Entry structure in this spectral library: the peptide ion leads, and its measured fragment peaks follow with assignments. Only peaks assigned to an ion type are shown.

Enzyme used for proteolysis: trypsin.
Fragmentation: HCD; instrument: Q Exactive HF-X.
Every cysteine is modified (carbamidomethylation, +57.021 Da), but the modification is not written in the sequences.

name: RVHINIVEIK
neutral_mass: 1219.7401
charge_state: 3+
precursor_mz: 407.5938
MZ: [110.07, 120.08, 129.10, 130.09, 147.11, 197.12, 253.67, 256.18, 260.20, 310.69, 342.21, 365.25, 367.23, 371.23, 389.24, 393.24, 416.77, 456.25, 481.29, 506.33, 601.40, 620.37, 715.44, 733.46, 961.57]
RelativeIntensity: [0.23, 0.23, 0.50, 0.33, 0.46, 0.16, 0.07, 0.09, 0.42, 0.80, 0.08, 0.11, 0.48, 0.12, 0.11, 1.00, 0.11, 0.10, 0.11, 0.09, 0.17, 0.19, 0.21, 0.12, 0.10]
ann: ["imm. H", "b2-17^2", "y1-18", "y1-17", "y1", "b3^2", "b4^2", "b2", "y2", "b5^2", "int(IVE)", "a3", "b6^2", "y3-18", "y3", "b3", "b7^2", "int(NIVE)", "b8^2", "b4", "y5", "b5", "y6", "b6", "b8"]
Reliability: 99%

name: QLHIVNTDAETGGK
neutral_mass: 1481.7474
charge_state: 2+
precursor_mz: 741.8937
MZ: [110.07, 129.10, 130.09, 147.11, 204.14, 214.16, 223.16, 224.14, 242.15, 251.15, 261.16, 361.20, 379.21, 474.29, 475.27, 492.30, 562.29, 574.35, 591.37, 621.32, 732.89, 733.38, 778.37, 892.41, 991.48, 1104.57, 1241.62]
RelativeIntensity: [0.21, 0.24, 0.08, 0.20, 0.08, 0.08, 0.09, 0.12, 0.05, 0.20, 0.09, 0.13, 0.35, 0.06, 0.14, 0.11, 0.14, 0.08, 0.05, 0.50, 0.70, 1.00, 0.05, 0.24, 0.51, 0.29, 0.16]
ann: ["imm. H", "y1-18", "y1-17", "y1", "y2", "a2", "int(LH-28)", "b2-18", "b2", "int(LH)", "y3", "b3-18", "b3", "b4-18", "b4-17", "b4", "y6", "b5-17", "b5", "y12^2", "parent-18^2", "parent-17^2", "y8", "y9", "y10", "y11", "y12"]
Reliability: 99%

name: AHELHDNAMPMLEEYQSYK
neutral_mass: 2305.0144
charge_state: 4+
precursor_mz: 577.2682
MZ: [102.06, 104.05, 129.10, 130.09, 136.08, 147.11, 310.18, 397.21, 409.19, 444.71, 508.25, 510.23, 525.28, 558.76, 624.28, 688.34, 817.38, 888.41, 928.41, 946.43, 1019.45]
RelativeIntensity: [0.46, 0.40, 0.29, 0.13, 0.86, 0.28, 0.12, 0.29, 0.18, 1.00, 0.15, 0.66, 0.14, 0.50, 0.12, 0.31, 0.35, 0.21, 0.11, 0.33, 0.49]
ann: ["imm. E", "imm. M", "y1-18", "y1-17", "imm. Y", "y1", "y2", "y3", "b7^2", "b8^2", "y4-17", "b9^2", "y4", "b10^2", "b11^2", "y5", "y6", "b8", "y15^2", "y7", "b9"]
Reliability: 98%